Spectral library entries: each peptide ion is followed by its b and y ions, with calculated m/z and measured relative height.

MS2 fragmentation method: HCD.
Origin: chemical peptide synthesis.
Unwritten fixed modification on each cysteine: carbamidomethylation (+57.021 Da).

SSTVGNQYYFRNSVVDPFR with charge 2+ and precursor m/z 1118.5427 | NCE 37
1817.845 ... 1776 <b16> / 1303.607 ... 156 <b11>
933.479 ... 246 <y8> / 837.374 ... 126 <b8>
819.436 ... 226 <y7> / 674.310 ... 159 <b7>
534.267 ... 137 <y4> / 432.209 ... 97 <b5>
419.240 ... 9999 <y3> / 322.187 ... 174 <y2>
276.119 ... 165 <b3> / 175.119 ... 2807 <y1>

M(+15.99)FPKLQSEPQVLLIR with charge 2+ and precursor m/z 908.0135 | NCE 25
1640.908 ... 319 <b14> / 1520.916 ... 907 <y13>
1423.863 ... 229 <y12> / 1301.656 ... 189 <b11>
1295.768 ... 1351 <y11> / 1182.684 ... 2012 <y10>
1054.625 ... 1605 <y9> / 977.476 ... 755 <b8>
967.594 ... 619 <y8> / 838.551 ... 2092 <y7>
834.496 ... 216 <y14²⁺> / 761.401 ... 302 <b6>
760.962 ... 9999 <y13²⁺> / 633.343 ... 931 <b5>
520.259 ... 226 <b4> / 514.371 ... 254 <y4>
401.287 ... 295 <y3> / 295.111 ... 370 <b2>
288.203 ... 213 <y2> / 175.119 ... 801 <y1>

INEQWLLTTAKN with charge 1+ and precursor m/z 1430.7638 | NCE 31
784.399 ... 5058 <b6> / 671.315 ... 9999 <b5>
647.372 ... 7167 <y6> / 534.288 ... 5517 <y5>
485.235 ... 4243 <b4> / 261.156 ... 2949 <y2>
228.134 ... 2802 <b2>

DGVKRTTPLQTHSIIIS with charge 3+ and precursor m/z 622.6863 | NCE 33
1197.659 ... 421 <b11> / 1096.611 ... 460 <b10>
968.552 ... 155 <b9> / 881.005 ... 310 <b16²⁺>
824.462 ... 6783 <b15²⁺> / 767.920 ... 8048 <b14²⁺>
758.416 ... 582 <b7> / 711.378 ... 9999 <b13²⁺>
667.862 ... 3019 <b12²⁺> / 605.346 ... 163 <y11²⁺>
599.333 ... 913 <b11²⁺> / 548.809 ... 250 <b10²⁺>
484.780 ... 133 <b9²⁺> / 428.238 ... 134 <b8²⁺>
379.711 ... 274 <b7²⁺> / 332.218 ... 163 <y3>
329.188 ... 105 <b6²⁺> / 219.134 ... 2836 <y2>
173.056 ... 85 <b2> / 110.071 ... 1144 <imm H>
106.050 ... 2005 <y1>